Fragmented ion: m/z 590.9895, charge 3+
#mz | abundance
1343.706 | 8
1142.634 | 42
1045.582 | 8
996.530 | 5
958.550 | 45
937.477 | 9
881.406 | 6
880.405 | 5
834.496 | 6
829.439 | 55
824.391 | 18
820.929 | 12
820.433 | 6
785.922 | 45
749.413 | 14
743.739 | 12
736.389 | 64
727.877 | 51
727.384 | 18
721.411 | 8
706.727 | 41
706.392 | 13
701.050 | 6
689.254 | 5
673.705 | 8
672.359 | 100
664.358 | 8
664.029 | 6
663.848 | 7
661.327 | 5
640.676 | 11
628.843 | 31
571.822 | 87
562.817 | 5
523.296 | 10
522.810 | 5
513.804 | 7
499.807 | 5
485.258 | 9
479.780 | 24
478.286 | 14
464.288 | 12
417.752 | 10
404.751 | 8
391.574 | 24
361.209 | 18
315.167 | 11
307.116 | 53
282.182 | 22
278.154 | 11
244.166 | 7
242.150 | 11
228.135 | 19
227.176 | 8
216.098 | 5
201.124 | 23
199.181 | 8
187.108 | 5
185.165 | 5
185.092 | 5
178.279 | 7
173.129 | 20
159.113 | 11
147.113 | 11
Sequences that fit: {"LSVQSNPSPQLRSVMK": "firm, 99%"}
Formula: C75H131N23O24S
Monoisotopic mass: 1769.9458 Da
Share of listed intensity explained: 67%
Backbone bonds with an ion: 10 of 15
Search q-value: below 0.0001
Order not fixed by the main ion series: P9-V14
Ion assignments: 672.359 y12^2+, 571.822 y10^2+, 736.389 y13^2+, 829.439 y15^2+, 727.877 y13-NH3^2+, 958.550 y8, 785.922 y14^2+, 1142.634 y10, 628.843 y11^2+, 479.780 y8^2+, 201.124 b2, 282.182 b3-H2O, 173.129 a2, 228.135 int VQ, 727.384 y13-H2O^2+, 820.929 y15-NH3^2+, 278.154 y2, 159.113 int SV-CO, 315.167 int SVQ, 147.113 y1, 242.150 int QL, 523.296 y9^2+, 1343.706 y12, 1045.582 y9, 663.848 y12-NH3^2+, 820.433 y15-H2O^2+, 216.098 int QS, 187.108 int SV, 185.092 int PS, 562.817 y10-H2O^2+

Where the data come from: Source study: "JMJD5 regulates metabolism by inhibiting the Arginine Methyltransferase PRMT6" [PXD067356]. Species listed for the study: Homo sapiens and Mus musculus. Recorded for this sample: genotype: JMJD5 catalytically dead mutant. Proteins were subjected to digestion with trypsin. The mass spectrometer used was Orbitrap Fusion Lumos, with HCD as the fragmentation method.